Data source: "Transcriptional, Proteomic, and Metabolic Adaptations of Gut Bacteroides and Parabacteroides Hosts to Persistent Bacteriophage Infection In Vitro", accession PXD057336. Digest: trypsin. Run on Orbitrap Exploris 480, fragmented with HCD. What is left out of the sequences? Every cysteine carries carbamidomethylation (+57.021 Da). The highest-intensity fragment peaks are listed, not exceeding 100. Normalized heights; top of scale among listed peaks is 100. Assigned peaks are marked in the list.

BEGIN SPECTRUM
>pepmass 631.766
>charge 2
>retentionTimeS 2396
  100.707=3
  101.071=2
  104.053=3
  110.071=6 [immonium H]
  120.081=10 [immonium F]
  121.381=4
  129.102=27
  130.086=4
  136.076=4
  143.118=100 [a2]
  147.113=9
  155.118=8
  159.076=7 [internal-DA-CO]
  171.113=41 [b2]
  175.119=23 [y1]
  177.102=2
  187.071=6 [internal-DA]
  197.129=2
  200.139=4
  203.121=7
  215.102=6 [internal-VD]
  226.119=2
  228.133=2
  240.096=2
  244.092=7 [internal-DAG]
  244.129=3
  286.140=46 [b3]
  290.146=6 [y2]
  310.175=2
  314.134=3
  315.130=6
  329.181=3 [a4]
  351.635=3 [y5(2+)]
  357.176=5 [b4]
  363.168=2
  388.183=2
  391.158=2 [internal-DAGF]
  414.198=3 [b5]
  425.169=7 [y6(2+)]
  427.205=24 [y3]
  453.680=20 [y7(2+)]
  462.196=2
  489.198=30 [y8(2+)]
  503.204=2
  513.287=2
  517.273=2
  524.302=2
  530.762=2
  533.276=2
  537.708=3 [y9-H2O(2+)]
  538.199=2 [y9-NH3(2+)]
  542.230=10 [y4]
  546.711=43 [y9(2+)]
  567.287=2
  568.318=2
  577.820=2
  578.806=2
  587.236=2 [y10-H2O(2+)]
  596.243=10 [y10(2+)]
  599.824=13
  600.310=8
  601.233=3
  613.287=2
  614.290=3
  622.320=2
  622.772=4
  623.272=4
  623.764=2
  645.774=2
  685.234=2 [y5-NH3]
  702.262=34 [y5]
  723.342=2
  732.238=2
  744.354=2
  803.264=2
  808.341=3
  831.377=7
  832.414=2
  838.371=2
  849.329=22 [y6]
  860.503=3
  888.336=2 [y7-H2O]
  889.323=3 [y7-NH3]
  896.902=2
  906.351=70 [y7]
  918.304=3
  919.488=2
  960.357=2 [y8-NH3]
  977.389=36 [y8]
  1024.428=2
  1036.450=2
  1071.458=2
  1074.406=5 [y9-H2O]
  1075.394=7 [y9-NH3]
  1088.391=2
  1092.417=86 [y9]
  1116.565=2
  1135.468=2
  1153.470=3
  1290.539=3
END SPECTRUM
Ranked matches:
1. AVDAGFCDHDR, probability 99%
Mods: only the fixed ones
Formula: C51H75N17O19S
Calculated mass: 1261.5146 Da
Share of listed intensity explained: 76%
Cleavages seen: 10 of 10
Observed mass: 1261.517 Da
Termini: one end was not made by the enzyme
Residues whose order the peaks leave open: none